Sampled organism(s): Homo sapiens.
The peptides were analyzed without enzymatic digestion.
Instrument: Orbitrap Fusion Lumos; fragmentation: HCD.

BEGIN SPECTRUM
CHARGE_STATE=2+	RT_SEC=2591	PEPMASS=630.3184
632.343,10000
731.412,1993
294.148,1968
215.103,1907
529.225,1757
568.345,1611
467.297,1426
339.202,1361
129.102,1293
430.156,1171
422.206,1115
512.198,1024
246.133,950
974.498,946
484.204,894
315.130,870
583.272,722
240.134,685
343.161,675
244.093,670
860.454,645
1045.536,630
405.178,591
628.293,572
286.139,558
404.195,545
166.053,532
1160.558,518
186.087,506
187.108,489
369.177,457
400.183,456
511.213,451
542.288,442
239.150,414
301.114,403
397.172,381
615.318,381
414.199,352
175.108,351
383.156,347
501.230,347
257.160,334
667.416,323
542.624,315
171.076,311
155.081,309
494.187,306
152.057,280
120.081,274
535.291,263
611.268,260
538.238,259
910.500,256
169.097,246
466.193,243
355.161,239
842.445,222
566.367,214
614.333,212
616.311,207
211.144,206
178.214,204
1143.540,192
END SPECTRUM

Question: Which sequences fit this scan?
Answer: VDANEVPIQKM[Oxidation]
How sure: 0.99

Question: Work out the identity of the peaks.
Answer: y5 (632.343); y6 (731.412); y2 (294.148); b2 (215.103); b5 (529.225); y5-64 (568.345); int PIQK (467.297); int PIQ (339.202); int DANE (430.156); y3 (422.206); b5-17 (512.198); y8 (974.498); int ANE (315.130); int NEV (343.161); int NE (244.093); y7 (860.454); y9 (1045.536); y3-17 (405.178); b6 (628.293); b3 (286.139); y3-18 (404.195); y1 (166.053); y10 (1160.558); int AN (186.087); a2 (187.108); b4 (400.183); b5-18 (511.213); int DAN (301.114); y5-17 (615.318); int ANEV (414.199); b4-17 (383.156); a5 (501.230); int QK (257.160); y6-64 (667.416); y4 (535.291); b6-17 (611.268); y8-64 (910.500); y7-18 (842.445); int PI (211.144); y10-17 (1143.540)